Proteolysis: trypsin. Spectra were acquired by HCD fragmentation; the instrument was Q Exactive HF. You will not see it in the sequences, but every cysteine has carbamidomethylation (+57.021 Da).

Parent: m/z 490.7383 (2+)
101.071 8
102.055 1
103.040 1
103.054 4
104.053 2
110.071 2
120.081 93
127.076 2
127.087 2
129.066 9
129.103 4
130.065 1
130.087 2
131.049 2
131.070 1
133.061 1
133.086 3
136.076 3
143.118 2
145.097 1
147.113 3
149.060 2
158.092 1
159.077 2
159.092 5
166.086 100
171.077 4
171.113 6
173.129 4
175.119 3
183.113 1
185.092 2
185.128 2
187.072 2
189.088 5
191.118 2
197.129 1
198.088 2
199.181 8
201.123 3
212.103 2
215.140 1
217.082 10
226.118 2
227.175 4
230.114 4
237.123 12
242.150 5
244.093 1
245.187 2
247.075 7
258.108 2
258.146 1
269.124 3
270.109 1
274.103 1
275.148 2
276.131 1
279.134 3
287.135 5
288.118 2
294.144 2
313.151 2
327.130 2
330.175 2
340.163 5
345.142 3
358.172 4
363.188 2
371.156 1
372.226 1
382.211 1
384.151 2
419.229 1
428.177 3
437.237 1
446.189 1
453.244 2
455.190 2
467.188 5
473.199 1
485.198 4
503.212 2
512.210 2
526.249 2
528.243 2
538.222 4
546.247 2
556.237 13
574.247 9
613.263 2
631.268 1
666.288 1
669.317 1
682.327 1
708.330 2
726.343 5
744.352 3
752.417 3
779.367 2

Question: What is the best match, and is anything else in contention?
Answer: TDAGTGAIGAF
Posterior probability: 99%
Other candidates: n/a

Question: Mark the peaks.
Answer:
y_1+: 166.086
y_2+: 237.123
y_3+: 294.144
b_2+: 217.082
b_3+: 288.118
b_4+: 345.142
b_5+: 446.189
b_6+: 503.212
b_7+: 574.247
b_9+: 744.352
b_3-H2O+: 270.109
b_4-H2O+: 327.130
b_5-H2O+: 428.177
b_6-H2O+: 485.198
b_7-H2O+: 556.237
b_8-H2O+: 669.317
b_9-H2O+: 726.343
a_2+: 189.088
internal AG-CO: 101.071
internal AG: 129.066
internal IG-CO: 143.118
internal GT: 159.077
internal IG: 171.113
internal AI: 185.128
internal DA: 187.072
internal AGT-H2O: 212.103
internal AGT: 230.114
internal GAI: 242.150
internal DAG: 244.093
internal AGTG: 287.135
imm(F): 120.081

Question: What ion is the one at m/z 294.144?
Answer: That's y_3+ at m/z 294.144, in other words the last 3 residues (GAF), charge 1+.

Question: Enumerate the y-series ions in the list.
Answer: y1, y2 and y3.